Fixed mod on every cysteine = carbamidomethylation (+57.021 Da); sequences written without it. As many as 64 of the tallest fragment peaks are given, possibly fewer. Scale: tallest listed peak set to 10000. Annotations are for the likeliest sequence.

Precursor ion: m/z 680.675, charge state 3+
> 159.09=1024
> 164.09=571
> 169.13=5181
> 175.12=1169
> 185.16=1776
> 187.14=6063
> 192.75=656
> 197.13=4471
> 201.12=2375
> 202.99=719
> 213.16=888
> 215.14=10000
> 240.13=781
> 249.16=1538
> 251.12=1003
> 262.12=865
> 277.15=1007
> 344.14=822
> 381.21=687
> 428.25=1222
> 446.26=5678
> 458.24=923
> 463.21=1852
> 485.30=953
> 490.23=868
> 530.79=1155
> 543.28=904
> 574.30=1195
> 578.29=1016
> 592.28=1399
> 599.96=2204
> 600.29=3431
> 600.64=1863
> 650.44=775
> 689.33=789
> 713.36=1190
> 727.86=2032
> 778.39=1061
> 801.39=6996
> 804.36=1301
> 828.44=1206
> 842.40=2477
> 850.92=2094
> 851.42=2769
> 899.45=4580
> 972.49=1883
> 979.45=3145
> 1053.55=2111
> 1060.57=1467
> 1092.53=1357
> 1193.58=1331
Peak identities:
175.12	y1
463.21	y3
713.36	y5
842.40	y6
979.45	y7
490.23	y7++
1092.53	y8
1193.58	y9
727.86	y11++
801.39	y12++
850.92	y13++
899.45	y14++
599.96	y14+++
215.14	a2
458.24	internal PVFN
851.42	y13++ 13C
Possible identities: {"EIPVFNFTIHEIHCQR": "99%"}
Formula: C92H138N26O25S; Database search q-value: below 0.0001; From protein: TRAF-type zinc finger domain-containing protein 1 (TRAFD1, O14545); Position in protein: 19-34; Organism: Homo sapiens; Observed mass: 2039.003 Da; Order taken from the database: E1-I2, N6-F7, I12-H13, C14-Q15

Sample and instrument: Sample source (organism): Homo sapiens. The sample: material: retinal pigment epithelium, organelle-enriched fraction; clinical group: early AMD (Minnesota Grading System stage 2). Digested with trypsin. Acquisition instrument: Orbitrap Fusion Lumos.